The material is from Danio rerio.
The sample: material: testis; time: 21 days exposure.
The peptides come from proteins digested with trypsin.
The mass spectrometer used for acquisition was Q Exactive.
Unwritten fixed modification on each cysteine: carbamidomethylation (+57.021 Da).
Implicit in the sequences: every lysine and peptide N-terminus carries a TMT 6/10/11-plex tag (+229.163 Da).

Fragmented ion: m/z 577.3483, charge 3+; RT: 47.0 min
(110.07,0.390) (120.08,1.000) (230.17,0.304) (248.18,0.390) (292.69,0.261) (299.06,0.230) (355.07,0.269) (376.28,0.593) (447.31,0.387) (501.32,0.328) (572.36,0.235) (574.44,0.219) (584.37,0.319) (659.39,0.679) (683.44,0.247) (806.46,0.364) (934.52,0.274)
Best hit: LSAASFQIVHAK
P(correct): 99%
Modifications: only the fixed ones
Calculated monoisotopic mass: 1729.0292 Da
Mass error: -3.6 ppm
Matched intensity: 83%
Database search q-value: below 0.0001
From protein: Beta-hexosaminidase (hexb, A0A8M2BJ34)
Organism: Danio rerio
Precursor neutral mass: 1729.023 Da
Fragment ions:
mz,ion
120.08,imm. F
659.39,b5
376.28,y1
110.07,imm. H
447.31,y2
806.46,b6
501.32,b3
584.37,y3
230.17,cleaved tag
934.52,b7
292.69,y3++
683.44,y4
572.36,b4